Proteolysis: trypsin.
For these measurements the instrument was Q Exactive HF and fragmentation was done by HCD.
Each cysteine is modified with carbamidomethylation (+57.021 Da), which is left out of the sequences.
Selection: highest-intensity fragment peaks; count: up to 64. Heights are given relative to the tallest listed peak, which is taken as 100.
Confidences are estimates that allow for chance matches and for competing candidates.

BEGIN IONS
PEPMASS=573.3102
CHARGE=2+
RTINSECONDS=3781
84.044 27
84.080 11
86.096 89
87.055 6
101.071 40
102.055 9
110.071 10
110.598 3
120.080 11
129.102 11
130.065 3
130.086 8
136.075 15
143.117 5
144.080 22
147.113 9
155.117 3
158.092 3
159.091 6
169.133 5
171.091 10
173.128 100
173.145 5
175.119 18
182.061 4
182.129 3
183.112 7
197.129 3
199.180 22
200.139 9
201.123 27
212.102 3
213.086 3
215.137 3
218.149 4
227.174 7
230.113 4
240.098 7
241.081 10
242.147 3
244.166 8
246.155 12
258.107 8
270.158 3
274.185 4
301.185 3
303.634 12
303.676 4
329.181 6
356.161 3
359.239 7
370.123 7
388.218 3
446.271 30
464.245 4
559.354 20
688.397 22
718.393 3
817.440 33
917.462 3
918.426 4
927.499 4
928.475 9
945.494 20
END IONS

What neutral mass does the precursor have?
1144.606 Da. Working: subtract the proton mass 1.00728 from the m/z, then multiply by 2.

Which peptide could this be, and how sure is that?
SLQEELSLAR [near certain, 99%]

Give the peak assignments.
E-H2O immonium 84.044, L/I immonium 86.096, Q immonium 101.071, E immonium 102.055, y_1-NH3 158.092, a_2 173.128, y_1 175.119, b_2-H2O 183.112, b_2 201.123, int(QE-CO) 230.113, int(QE-H2O) 240.098, int(LQ) 242.147, y_2 246.155, int(QE) 258.107, a_3 301.185, b_3 329.181, y_3 359.239, y_4 446.271, y_8-H2O++ 464.245, y_5 559.354, y_6 688.397, y_7 817.440, y_8-NH3 928.475, y_8 945.494

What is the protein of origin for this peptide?
Golgin subfamily B member 1 (GOLGB1, Q14789, Homo sapiens), residues 1501 to 1510.

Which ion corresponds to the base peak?
It is a_2 at m/z 173.128: the first 2 residues (SL), charge 1+, minus CO.

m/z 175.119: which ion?
The ion y_1 gives the peak at m/z 175.119; it corresponds to the last residue (R), charge 1+.

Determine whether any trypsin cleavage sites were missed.
No.